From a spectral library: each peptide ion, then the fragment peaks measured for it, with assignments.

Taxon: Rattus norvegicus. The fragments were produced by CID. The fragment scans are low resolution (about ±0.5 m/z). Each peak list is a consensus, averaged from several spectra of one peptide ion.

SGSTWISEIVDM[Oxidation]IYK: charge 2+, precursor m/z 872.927
272.17	4	?
288.13	5	?
297.13	4	?
310.20	7	y2
315.13	12	b4-H2O
333.13	3	b4
339.17	4	?
373.13	4	?
456.20	5	?
473.20	4	?
474.20	8	?
475.20	4	?
483.20	16	?
491.23	9	a5
501.20	26	b5-H2O
506.30	4	?
519.23	13	b5
570.27	12	y4
588.27	6	?
596.27	8	?
604.30	7	a6
614.30	12	b6-H2O
621.33	4	?
632.30	7	b6
685.30	17	y5
699.27	5	?
784.37	21	y6
804.37	5	?
830.33	5	b8-H2O
833.47	8	?
897.47	17	y7
962.50	7	?
1026.50	13	y8
1049.53	43	?
1113.53	100	y9
1162.63	15	?
1163.67	17	?
1226.63	61	y10
1348.73	9	?
1412.67	15	y11
Estimated confidence: near certain

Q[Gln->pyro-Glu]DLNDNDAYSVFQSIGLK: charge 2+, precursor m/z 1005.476
147.13	8	y1
228.13	14	?
230.10	19	?
243.17	8	y2-NH3
251.17	9	?
258.17	7	?
260.20	11	y2
276.13	11	?
294.17	10	?
302.13	9	?
312.17	16	a3
317.23	48	y3
326.13	15	?
327.03	9	?
340.17	31	b3
345.13	12	?
363.20	7	?
369.23	9	?
371.17	14	?
376.23	9	?
381.23	7	?
391.17	14	?
399.17	9	?
409.20	24	?
419.17	8	?
430.27	24	y4
454.20	40	b4
517.40	61	y5
551.27	26	b5-H2O
552.23	23	?
569.23	63	b5
621.27	11	?
645.40	29	y6
666.27	14	b6-NH3
792.50	100	y7
798.33	77	b7
869.40	42	b8
1079.57	10	?
1183.47	8	?
1212.60	60	y11
Estimated confidence: near certain